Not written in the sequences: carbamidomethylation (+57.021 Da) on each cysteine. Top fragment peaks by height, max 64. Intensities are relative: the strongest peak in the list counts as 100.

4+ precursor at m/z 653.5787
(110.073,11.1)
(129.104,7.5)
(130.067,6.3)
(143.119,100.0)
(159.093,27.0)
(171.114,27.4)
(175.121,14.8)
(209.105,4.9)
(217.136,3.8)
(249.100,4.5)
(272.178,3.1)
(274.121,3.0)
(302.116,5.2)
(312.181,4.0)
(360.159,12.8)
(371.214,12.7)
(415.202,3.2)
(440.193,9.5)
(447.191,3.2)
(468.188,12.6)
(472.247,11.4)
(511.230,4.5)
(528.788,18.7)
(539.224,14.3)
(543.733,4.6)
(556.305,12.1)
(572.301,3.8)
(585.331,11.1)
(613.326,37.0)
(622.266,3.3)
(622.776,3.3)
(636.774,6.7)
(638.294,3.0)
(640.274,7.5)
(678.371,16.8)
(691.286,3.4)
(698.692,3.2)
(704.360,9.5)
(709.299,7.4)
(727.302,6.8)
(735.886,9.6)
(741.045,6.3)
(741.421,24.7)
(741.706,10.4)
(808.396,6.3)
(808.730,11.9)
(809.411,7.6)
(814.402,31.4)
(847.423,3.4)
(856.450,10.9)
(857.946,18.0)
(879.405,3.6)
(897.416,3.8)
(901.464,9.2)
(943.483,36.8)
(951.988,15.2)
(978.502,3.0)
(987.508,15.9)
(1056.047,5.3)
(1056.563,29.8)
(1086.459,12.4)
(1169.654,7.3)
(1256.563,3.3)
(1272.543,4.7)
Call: AVSDQHATSPFDWLLSDKGPFHR
Assignment confidence: 99%
Modified residues: none; Calculated monoisotopic mass: 2610.2615 Da; Precursor mass error: +9.2 ppm; Protein's organism: Homo sapiens; Precursor neutral mass: 2610.286 Da; Order not fixed by the main ion series: S3-Q5, P10-F11, P20-F21
Ions assigned:
* 110.073 = Imm-H
* 143.119 = a2+
* 159.093 = Imm-W
* 171.114 = b2+
* 175.121 = y1+
* 209.105 = int. HA
* 274.121 = int. DW-CO
* 302.116 = int. DW
* 312.181 = y2+
* 360.159 = int. PFD
* 371.214 = y6++
* 415.202 = int. DWL
* 447.191 = int. SPFD
* 468.188 = int. SDQH
* 472.247 = y8++
* 528.788 = y9++
* 556.305 = y4+
* 572.301 = y14+++
* 585.331 = y10++
* 613.326 = y5+
* 638.294 = b6+
* 678.371 = y11++
* 704.360 = y18+++
* 735.886 = y12++
* 741.421 = y6+
* 814.402 = y21+++
* 847.423 = y22+++
* 856.450 = y7+
* 857.946 = y14++
* 879.405 = b9-H2O+
* 897.416 = b9+
* 901.464 = y15++
* 943.483 = y8+
* 951.988 = y16++
* 978.502 = y17-H2O++
* 987.508 = y17++
* 1056.047 = y18++
* 1056.563 = y9+
* 1169.654 = y10+
* 1256.563 = b12+

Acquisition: The sample is from Homo sapiens. Fragmentation mode: HCD.